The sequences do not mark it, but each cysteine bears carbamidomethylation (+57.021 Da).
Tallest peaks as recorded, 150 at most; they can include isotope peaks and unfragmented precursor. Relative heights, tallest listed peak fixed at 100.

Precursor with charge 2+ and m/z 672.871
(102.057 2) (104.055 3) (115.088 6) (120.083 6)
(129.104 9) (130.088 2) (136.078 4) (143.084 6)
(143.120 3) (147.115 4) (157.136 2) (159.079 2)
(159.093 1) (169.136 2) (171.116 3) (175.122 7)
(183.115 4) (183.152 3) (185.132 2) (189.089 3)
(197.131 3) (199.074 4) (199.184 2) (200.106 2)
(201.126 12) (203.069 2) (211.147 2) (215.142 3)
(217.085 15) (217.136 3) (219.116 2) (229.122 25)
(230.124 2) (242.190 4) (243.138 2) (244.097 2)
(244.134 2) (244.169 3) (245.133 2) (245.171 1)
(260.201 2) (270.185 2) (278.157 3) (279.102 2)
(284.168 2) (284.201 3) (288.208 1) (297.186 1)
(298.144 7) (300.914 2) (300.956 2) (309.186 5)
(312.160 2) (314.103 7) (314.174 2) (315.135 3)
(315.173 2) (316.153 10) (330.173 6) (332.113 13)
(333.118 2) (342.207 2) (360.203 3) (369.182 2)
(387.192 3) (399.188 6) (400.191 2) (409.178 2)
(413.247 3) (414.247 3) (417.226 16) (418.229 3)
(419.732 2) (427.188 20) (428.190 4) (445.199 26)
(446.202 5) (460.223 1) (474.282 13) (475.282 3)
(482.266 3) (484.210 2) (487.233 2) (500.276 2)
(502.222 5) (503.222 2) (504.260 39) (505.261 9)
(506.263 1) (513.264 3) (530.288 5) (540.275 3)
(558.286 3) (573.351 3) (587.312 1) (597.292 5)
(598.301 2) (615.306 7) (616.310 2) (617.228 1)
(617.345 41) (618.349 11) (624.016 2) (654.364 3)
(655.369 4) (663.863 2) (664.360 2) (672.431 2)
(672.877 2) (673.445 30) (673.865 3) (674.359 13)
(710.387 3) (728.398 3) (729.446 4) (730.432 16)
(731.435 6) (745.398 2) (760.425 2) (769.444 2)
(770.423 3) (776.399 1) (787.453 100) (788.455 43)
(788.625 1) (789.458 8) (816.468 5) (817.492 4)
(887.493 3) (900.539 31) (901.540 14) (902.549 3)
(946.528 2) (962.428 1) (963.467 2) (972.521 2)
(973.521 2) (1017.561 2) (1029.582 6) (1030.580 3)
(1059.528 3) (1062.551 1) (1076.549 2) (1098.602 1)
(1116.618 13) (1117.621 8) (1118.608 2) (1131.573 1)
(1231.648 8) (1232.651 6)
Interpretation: IDSEIGLLSGGQR
ID confidence: confident
Other possibilities: n/a
Formula: C56H97N17O21 | Monoisotopic mass: 1343.7045 Da | Share of listed intensity explained: 70% | Backbone bonds with an ion: 11 of 12 | Observed mass: 1343.727 Da
Fragment ions: 787.45 y8, 788.46 y8 isotope, 617.35 y6, 504.26 y5, 900.54 y9, 445.20 b4, 229.12 b2, 427.19 b4-H2O, 730.43 y7, 417.23 y4, 217.09 SE internal, 901.54 y9 isotope, 1116.62 y11, 332.11 DSE internal, 201.13 a2, 618.35 y6 isotope, 316.15 b3, 505.26 y5 isotope, 1231.65 y12, 1117.62 y11 isotope, 789.46 y8 2nd isotope, 314.10 DSE-H2O internal, 175.12 y1, 615.31 b6, 298.14 b3-H2O, 330.17 SEI internal, 731.44 y7 isotope, 1232.65 y12 isotope, 1029.58 y10, 446.20 b4 isotope, 597.29 b6-H2O, 530.29 a5, 199.07 SE-H2O internal, 428.19 b4-H2O isotope, 418.23 y4 isotope, 360.20 y3, 143.12 IG-CO internal, 728.40 b7, 189.09 SE-CO internal, 1030.58 y10 isotope, 171.12 IG internal, 284.20 IGL internal, 387.19 SEIG internal, 902.55 y9 2nd isotope, 540.28 b5-H2O, 710.39 b7-H2O, 215.14 EI-CO internal, 413.25 EIGL internal, 770.42 y8-NH3, 558.29 b5, 243.14 EI internal, 312.16 SEI-H2O internal, 203.07 DS internal, 230.12 b2 isotope, 664.36 precursor-NH3++, 598.30 b6-H2O isotope, 616.31 b6 isotope, 769.44 y8-H2O, 333.12 DSE internal isotope, 102.06 Imm-E, 663.86 precursor-H2O++, 315.17 LSGG internal, 487.23 y5-NH3, 506.26 y5 2nd isotope, 587.31 a6, 1098.60 y11-H2O
Probably mixed in: AAGDPIKGYEGAASGVVPVMK [z=3] - 143.08 b2, 147.12 y1, 200.11 b3, 278.16 y2, 315.14 b4, 474.28 y4, 573.35 y5, 729.45 y7, 1059.53 b11

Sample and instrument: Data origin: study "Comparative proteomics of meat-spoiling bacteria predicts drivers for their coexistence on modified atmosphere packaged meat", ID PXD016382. Sample conditions: material: bacterial cells; medium: meat simulation medium; time: exponential growth phase. For digestion, trypsin was used. Fragmentation: HCD; instrument: Q Exactive HF-X.